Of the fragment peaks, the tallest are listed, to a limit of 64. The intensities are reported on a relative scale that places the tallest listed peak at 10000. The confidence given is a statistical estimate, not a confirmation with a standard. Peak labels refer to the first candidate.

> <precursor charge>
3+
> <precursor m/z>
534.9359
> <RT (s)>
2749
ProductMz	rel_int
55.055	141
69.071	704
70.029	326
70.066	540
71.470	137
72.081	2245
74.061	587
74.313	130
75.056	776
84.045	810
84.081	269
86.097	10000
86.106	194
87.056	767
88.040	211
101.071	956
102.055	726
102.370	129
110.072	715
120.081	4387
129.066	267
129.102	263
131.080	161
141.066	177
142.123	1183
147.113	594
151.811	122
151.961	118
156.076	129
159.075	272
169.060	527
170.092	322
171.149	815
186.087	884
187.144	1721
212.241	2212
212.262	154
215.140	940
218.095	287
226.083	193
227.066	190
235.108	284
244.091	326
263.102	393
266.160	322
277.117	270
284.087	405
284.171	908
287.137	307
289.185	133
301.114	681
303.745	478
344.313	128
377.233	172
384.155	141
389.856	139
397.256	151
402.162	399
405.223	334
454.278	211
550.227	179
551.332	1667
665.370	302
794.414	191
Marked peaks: y1+ (147.113), y1++ (74.061), y2+ (284.171), y3+ (397.256), y4+ (454.278), y5+ (551.332), y6+ (665.370), y7+ (794.414), b2+ (215.140), y1-H2O+ (129.102), y2-H2O+ (266.160), a2+ (187.144), int TG-CO (131.080), int TG-H2O (141.066), int TG (159.075), int GQ (186.087), int DF-CO (235.108), int QD (244.091), int DF (263.102), int FE (277.117), int TGQ (287.137), int GQD (301.114), int TGQD (402.162), int PGLH (405.223), imm. P (70.066), imm. E-H2O (84.045), imm. K-NH3 (84.081), imm. L/I (86.097), imm. N (87.056), imm. D (88.040), imm. Q (101.071), imm. E (102.055), imm. H (110.072), imm. F (120.081)
Sequence: ITGQDFFENPGLHK 99%
Modified residues: none | Monoisotopic mass: 1601.7838 Da | Precursor error: +1.3 ppm | Share of listed intensity explained: 71% | Bond coverage: 8 of 13 | Neutral mass: 1601.786 Da | Residues whose order the peaks leave open: I1-T2, G3-F7

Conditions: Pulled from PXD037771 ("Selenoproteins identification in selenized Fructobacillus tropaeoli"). The sample was prepared from Fructobacillus tropaeoli. Experimental condition: strain: CRL 2034; material: cell-free extract; medium: MRSf; time: 24 h growth; extract: size-exclusion chromatography selenium peak fraction, trypsin digest. The peptides result from digestion with trypsin. Data were collected with HCD fragmentation on Q Exactive HF.